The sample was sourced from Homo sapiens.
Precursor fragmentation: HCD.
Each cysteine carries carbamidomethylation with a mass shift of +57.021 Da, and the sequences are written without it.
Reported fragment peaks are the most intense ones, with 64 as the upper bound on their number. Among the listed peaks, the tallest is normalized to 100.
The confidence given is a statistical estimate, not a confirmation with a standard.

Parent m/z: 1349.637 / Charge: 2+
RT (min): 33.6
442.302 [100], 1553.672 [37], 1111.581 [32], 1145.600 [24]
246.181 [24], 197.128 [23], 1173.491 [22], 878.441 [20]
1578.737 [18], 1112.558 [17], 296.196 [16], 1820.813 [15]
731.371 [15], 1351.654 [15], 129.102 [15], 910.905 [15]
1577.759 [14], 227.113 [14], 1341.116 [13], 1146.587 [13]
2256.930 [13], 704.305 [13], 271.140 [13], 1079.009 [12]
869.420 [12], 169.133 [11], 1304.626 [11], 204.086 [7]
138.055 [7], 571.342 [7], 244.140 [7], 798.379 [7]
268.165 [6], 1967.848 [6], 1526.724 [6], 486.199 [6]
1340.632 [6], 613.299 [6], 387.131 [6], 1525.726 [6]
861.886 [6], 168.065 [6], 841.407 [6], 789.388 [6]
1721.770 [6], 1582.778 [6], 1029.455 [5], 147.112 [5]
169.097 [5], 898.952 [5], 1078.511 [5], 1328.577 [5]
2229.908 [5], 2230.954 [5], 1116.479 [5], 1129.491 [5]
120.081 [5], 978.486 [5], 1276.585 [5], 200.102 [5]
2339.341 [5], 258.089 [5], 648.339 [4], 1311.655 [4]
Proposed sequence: SRPNASGGAACSGPGPEPAVFCEPVVK
Reliability: very high
Mods: only the fixed ones
Molecular formula: C114H180N34O38S2
Intensity explained: 65%
Protein match: 2',5'-phosphodiesterase 12 (PDE12, Q6L8Q7)
Protein's organism: Homo sapiens
Precursor neutral mass: 2697.259 Da
Order taken from the database: S1-R2, P3-S6, G7-A9, P14-E17, P18-A19, P24-V25
Assigned peaks: 120.081 Imm-F | 129.102 y1-H2O | 147.112 y1 | 169.097 internal PA | 169.133 internal PV-CO | 197.128 internal PV | 200.102 internal GAA | 227.113 b2-NH3 | 244.140 b2 | 246.181 y2 | 268.165 internal PAV | 296.196 internal PVV | 387.131 internal CEP | 442.302 y4 | 486.199 internal CEPV | 571.342 y5 | 613.299 b6 | 704.305 b16-NH3(2+) | 731.371 y6 | 798.379 b9 | 869.420 b10 | 878.441 y7 | 910.905 b20(2+) | 1029.455 b11 | 1116.479 b12 | 1145.600 y10 | 1173.491 b13 | 1276.585 b26(2+) | 1340.632 parent-H2O(2+) | 1341.116 parent-NH3(2+) | 1553.672 b17 | 1582.778 y15 | 1721.770 b19 | 1820.813 b20